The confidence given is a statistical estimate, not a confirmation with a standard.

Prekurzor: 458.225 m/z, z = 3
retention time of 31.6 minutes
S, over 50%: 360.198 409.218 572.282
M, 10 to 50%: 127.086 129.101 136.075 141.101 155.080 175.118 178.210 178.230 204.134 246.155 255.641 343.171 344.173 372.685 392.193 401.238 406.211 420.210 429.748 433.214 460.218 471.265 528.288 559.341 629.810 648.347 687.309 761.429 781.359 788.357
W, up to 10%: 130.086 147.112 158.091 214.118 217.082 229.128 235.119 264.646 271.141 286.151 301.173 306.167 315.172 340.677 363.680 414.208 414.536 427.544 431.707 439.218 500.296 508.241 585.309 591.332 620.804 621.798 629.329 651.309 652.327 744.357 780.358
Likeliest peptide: REGK[GG]TDYYAR (firm)
PTMs: a diglycine remnant of ubiquitin on K4
Calculated mass: 1371.6531 Da
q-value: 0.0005
Organism: Homo sapiens
Stretches of unproven order: R1-E2
Ion assignments: Imm-Y = 136.075, y1-NH3 = 158.091, y1 = 175.118, y2-NH3 = 229.128, y2 = 246.155, b2 = 286.151, b3 = 343.171, y3-NH3 = 392.193, y3 = 409.218, y4 = 572.282, b4 = 585.309, y5 = 687.309, y6 = 788.357

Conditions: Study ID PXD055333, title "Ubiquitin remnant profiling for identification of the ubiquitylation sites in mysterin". Biological source: Homo sapiens. Experimental condition: strain: HEK293T; material: cells; genotype: mysterin RING finger and RZ finger mutant (H4014N/H4509A) overexpression; extract: K-ε-GG ubiquitin remnant peptide enrichment. Enzyme used for proteolysis: trypsin. Fragmentation: HCD; instrument: Orbitrap Fusion Lumos.